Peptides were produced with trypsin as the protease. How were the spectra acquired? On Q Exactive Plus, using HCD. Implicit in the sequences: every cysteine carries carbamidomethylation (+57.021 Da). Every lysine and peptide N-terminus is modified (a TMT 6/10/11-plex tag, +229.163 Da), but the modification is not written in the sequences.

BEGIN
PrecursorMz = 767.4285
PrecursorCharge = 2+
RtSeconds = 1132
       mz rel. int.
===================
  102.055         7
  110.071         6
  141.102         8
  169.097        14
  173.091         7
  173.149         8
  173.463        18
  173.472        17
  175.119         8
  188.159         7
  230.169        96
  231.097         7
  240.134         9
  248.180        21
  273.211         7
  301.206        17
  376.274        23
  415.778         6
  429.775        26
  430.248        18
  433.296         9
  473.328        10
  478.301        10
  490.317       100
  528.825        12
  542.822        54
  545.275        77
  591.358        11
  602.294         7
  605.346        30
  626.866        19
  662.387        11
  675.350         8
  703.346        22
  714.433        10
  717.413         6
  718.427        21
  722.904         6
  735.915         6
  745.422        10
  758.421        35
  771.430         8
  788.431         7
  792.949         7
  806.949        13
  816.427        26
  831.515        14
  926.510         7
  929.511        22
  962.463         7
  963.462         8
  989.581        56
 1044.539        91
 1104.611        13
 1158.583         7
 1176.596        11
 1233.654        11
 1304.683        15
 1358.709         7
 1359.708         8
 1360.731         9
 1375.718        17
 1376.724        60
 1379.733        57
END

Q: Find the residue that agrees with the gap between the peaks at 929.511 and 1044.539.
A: It works out to 115.028, which fits aspartate (D) (residue mass 115.027).

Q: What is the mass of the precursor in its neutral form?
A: By the relation M = (m/z − 1.00728) × 2, M is 1532.842 Da.

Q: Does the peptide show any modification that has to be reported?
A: Modifications to report: none.

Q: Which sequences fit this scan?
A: AEDGTLLDGGK
Estimated confidence: 0.99

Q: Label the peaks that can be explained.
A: 490.317 (y3), 230.169 (tag ion), 1044.539 (b8), 545.275 (b3), 989.581 (y8), 758.421 (precursor-H2O++), 605.346 (y4), 816.427 (b6), 376.274 (y1), 703.346 (b5), 929.511 (b7), 718.427 (y5), 430.248 (b2), 301.206 (b1), 831.515 (y6), 1104.611 (y9), 1233.654 (y10), 433.296 (y2), 675.350 (a5), 273.211 (a1), 102.055 (E immonium), 1158.583 (b10), 602.294 (b4), 788.431 (a6)

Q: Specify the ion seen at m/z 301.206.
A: m/z 301.206, ion b1, the first residue (A), charge 1+.

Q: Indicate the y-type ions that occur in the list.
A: y1, y2, y3, y4, y5, y6, y8, y9 and y10.